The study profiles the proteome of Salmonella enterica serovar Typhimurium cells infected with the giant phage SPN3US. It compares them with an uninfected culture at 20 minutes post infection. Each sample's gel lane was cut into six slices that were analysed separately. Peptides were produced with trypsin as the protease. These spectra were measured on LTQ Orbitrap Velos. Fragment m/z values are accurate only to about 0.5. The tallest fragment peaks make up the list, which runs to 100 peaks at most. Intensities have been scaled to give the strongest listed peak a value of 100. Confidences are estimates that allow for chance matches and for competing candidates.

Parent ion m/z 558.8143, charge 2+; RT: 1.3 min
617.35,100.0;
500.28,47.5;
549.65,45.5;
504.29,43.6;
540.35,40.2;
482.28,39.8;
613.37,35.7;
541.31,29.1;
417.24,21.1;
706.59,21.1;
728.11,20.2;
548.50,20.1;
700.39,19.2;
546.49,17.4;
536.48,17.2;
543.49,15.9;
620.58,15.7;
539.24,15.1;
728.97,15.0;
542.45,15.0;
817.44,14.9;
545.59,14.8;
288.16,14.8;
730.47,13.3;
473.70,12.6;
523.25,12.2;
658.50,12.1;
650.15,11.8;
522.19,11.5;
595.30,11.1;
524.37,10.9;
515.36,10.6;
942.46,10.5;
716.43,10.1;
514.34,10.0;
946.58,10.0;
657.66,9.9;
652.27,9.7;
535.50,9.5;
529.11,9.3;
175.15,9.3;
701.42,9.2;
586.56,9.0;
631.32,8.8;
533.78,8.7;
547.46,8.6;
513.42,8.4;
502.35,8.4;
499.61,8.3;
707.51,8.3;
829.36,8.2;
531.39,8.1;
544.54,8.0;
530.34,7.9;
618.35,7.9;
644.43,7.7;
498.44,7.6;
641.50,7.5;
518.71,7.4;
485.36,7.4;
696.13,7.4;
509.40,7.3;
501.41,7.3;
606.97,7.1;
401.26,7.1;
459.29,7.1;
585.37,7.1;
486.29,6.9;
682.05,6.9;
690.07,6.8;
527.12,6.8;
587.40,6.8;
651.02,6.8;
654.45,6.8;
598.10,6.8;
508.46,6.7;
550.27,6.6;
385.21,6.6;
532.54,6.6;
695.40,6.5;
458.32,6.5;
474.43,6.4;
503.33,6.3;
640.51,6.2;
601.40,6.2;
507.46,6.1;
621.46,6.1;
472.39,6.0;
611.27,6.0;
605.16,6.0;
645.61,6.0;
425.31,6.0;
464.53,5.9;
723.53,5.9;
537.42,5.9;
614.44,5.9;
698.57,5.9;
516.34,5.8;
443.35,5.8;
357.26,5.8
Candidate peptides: {"GIETVLSELR": 0.99}
Share of listed intensity explained: 39%
Precursor neutral mass: 1115.614 Da
Fragment assignments: y(1) (175.15) | y(2) (288.16) | y(3) (417.24) | y(4) (504.29) | y(5) (617.35) | y(6) (716.43) | y(7) (817.44) | y(8) (946.58) | b(4) (401.26) | b(5) (500.28) | b(6) (613.37) | b(7) (700.39) | b(8) (829.36) | b(9) (942.46) | b(5)-H2O (482.28) | b(6)-H2O (595.30) | a(6) (585.37) | precursor-H2O^2+ (549.65) | b(5) iso1 (501.41) | b(6) iso1 (614.44) | y(5) iso1 (618.35) | b(7) iso1 (701.42)